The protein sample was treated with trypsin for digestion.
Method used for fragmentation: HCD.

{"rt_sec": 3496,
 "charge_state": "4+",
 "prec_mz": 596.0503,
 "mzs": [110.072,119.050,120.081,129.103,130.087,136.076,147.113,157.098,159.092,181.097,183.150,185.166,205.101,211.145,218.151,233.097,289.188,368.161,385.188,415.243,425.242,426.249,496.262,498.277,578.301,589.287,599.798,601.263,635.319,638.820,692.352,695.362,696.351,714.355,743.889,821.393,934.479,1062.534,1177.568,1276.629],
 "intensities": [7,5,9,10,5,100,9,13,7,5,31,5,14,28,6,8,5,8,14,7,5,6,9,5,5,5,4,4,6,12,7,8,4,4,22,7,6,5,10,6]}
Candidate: TMLGESLYPLVDQLEHEHAAK [0.99]
Elemental formula: C105H165N27O34S
Mass error: -0.5 ppm
Share of listed intensity explained: 81%
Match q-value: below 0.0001
Residues the ladder does not order: T1-M2, L3-Y8, H16-E17
Identified fragments: 147.11 y1, 218.15 y2, 289.19 y3, 426.25 y4, 692.35 y6, 821.39 y7, 934.48 y8, 1062.53 y9, 1177.57 y10, 589.29 y10(2+), 1276.63 y11, 638.82 y11(2+), 695.36 y12(2+), 743.89 y13(2+), 496.26 y13(3+), 233.10 b2, 129.10 y1-H2O, 130.09 y1-NH3, 385.19 b4-H2O, 601.26 b6-H2O, 714.36 b7-H2O, 205.10 a2, 183.15 internal-PL-CO, 211.15 internal-PL, 425.24 internal-PLVD, 110.07 imm. H, 136.08 imm. Y